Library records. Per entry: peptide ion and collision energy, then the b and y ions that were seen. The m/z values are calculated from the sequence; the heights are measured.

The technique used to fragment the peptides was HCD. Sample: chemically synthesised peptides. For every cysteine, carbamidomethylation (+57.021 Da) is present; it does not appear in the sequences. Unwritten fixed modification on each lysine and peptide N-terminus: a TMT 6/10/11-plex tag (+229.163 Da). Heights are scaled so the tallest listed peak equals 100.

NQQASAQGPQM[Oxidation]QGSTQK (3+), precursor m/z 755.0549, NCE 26
[376.276, 21] "y1"
[504.334, 15] "y2"
[512.768, 9] "y7++"
[600.330, 12] "b3"
[605.382, 15] "y3"
[625.324, 58] "y9++"
[653.835, 76] "y10++"
[671.367, 18] "b4"
[692.414, 24] "y4"
[717.864, 18] "y11++"
[749.435, 58] "y5"
[758.399, 15] "b5"
[829.437, 33] "b6"
[877.494, 27] "y6"
[957.495, 100] "b7"
[1014.517, 48] "b8"
[1239.628, 15] "b10"
[1386.663, 9] "b11"

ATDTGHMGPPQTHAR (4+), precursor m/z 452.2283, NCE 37
[175.119, 29] "y1"
[192.111, 9] "y3++"
[242.635, 3] "y4++"
[246.156, 20] "y2"
[301.207, 5] "b1"
[355.191, 8] "y6++"
[383.215, 25] "y3"
[402.255, 6] "b2"
[403.717, 11] "y7++"
[406.709, 47] "b6++"
[432.228, 4] "y8++"
[472.229, 7] "b7++"
[484.263, 28] "y4"
[500.740, 100] "b8++"
[517.282, 37] "b3"
[549.266, 11] "b9++"
[612.321, 13] "y5"
[618.330, 10] "b4"
[675.351, 62] "b5"
[709.374, 31] "y6"
[806.427, 3] "y7"
[812.410, 6] "b6"
[863.448, 5] "y8"
[1000.472, 3] "b8"

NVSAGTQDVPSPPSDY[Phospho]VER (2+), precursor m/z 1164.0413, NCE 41
[175.119, 37] "y1"
[304.162, 6] "y2"
[344.213, 100] "b1"
[403.230, 6] "y3"
[443.282, 45] "b2"
[530.314, 42] "b3"
[601.351, 24] "b4"
[646.260, 43] "y4"
[658.372, 18] "b5"
[759.420, 12] "b6"
[848.319, 14] "y6"
[887.478, 9] "b7"
[1002.505, 71] "b8"
[1042.424, 34] "y8"
[1101.574, 12] "b9"
[1129.456, 7] "y9"
[1226.509, 19] "y10"
[1325.577, 11] "y11"

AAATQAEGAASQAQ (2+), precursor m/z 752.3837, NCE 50
[147.076, 44] "y1"
[218.114, 18] "y2"
[301.207, 54] "b1"
[372.244, 77] "b2"
[443.282, 100] "b3"
[544.329, 63] "b4"
[672.388, 67] "b5"
[743.425, 26] "b6"
[872.468, 8] "b7"
[929.489, 11] "b8"

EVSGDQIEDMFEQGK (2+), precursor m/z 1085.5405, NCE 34
[359.213, 66] "b1"
[376.276, 24] "y1"
[433.297, 54] "y2"
[458.281, 51] "b2"
[545.313, 25] "b3"
[561.356, 44] "y3"
[602.335, 12] "b4"
[690.398, 28] "y4"
[717.362, 100] "b5"
[837.467, 28] "y5"
[845.420, 39] "b6"
[958.504, 25] "b7"
[968.507, 65] "y6"
[1083.534, 24] "y7"
[1087.547, 21] "b8"
[1202.574, 52] "b9"
[1212.577, 31] "y8"
[1325.661, 13] "y9"
[1333.614, 14] "b10"
[1453.719, 28] "y10"
[1480.683, 8] "b11"
[1625.768, 6] "y12"
[1712.800, 9] "y13"
[1737.784, 4] "b13"
[1811.868, 4] "y14"

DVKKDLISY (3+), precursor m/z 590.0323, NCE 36
[182.081, 30] "y1"
[269.113, 35] "y2"
[345.197, 60] "b1"
[444.266, 15] "b2"
[579.894, 5] "b4++"
[637.408, 100] "b5++"
[662.916, 15] "y7++"
[693.950, 55] "b6++"
[712.450, 80] "y8++"
[750.492, 25] "b7++"
[794.008, 10] "b8++"
[801.523, 5] "b3"
[967.566, 10] "y6"

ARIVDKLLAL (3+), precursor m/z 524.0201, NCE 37
[132.102, 24] "y1"
[203.139, 26] "y2"
[229.158, 22] "b2++"
[285.700, 3] "b3++"
[301.207, 2] "b1"
[316.223, 2] "y3"
[335.234, 5] "b4++"
[392.748, 100] "b5++"
[457.308, 17] "b2"
[557.376, 2] "y8++"
[570.393, 2] "b3"
[571.377, 12] "b6++"
[627.919, 28] "b7++"
[635.426, 2] "y9++"
[669.461, 1] "b4"
[684.461, 22] "b8++"
[719.979, 8] "b9++"
[784.488, 10] "b5"
[786.565, 18] "y5"
[901.592, 3] "y6"
[1000.660, 2] "y7"
[1113.745, 2] "y8"

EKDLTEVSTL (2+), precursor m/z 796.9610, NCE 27
[233.150, 8] "y2"
[320.182, 4] "y3"
[359.213, 3] "b1"
[419.250, 2] "y4"
[523.318, 8] "b5++"
[548.293, 1] "y5"
[587.840, 47] "b6++"
[637.374, 100] "b7++"
[680.890, 77] "b8++"
[731.414, 62] "b9++"
[762.424, 4] "y7"
[831.498, 8] "b3"
[944.582, 2] "b4"
[1045.629, 2] "b5"
[1174.672, 4] "b6"
[1234.709, 2] "y9"
[1273.740, 4] "b7"
[1360.772, 2] "b8"

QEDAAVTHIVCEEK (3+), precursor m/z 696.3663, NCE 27
[376.276, 17] "y1"
[397.699, 2] "y4++"
[505.318, 17] "y2"
[541.277, 100] "b8++"
[572.305, 14] "y7++"
[597.819, 69] "b9++"
[602.298, 12] "b3"
[622.829, 10] "y8++"
[634.361, 19] "y3"
[647.354, 36] "b10++"
[673.335, 5] "b4"
[727.369, 7] "b11++"
[743.400, 2] "y11++"
[744.373, 17] "b5"
[791.890, 5] "b12++"
[794.392, 50] "y4"
[843.441, 14] "b6"
[893.460, 57] "y5"
[944.489, 24] "b7"
[1006.544, 14] "y6"

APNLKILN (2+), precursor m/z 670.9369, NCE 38
[301.207, 100] "b1"
[398.260, 5] "b2"
[491.826, 33] "b5++"
[512.303, 8] "b3"
[520.837, 10] "y7++"
[548.368, 21] "b6++"
[625.387, 10] "b4"
[716.487, 15] "y4"
[829.571, 8] "y5"
[943.614, 5] "y6"
[1040.667, 74] "y7"

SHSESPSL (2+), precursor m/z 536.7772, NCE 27
[219.134, 5] "y2"
[316.187, 94] "y3"
[379.188, 28] "b5++"
[403.219, 23] "y4"
[427.714, 11] "b6++"
[454.261, 5] "b2"
[471.230, 53] "b7++"
[670.336, 32] "b4"
[757.368, 100] "b5"

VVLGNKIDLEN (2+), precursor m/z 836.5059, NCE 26
[329.239, 15] "b1"
[428.307, 12] "b2"
[535.360, 5] "b6++"
[541.391, 13] "b3"
[591.902, 11] "b7++"
[598.413, 3] "b4"
[649.416, 100] "b8++"
[705.958, 21] "b9++"
[712.456, 2] "b5"
[770.479, 66] "b10++"
[960.556, 2] "y6"
[1074.599, 3] "y7"
[1131.621, 13] "y8"
[1182.797, 2] "b7"
[1244.705, 12] "y9"
[1343.773, 17] "y10"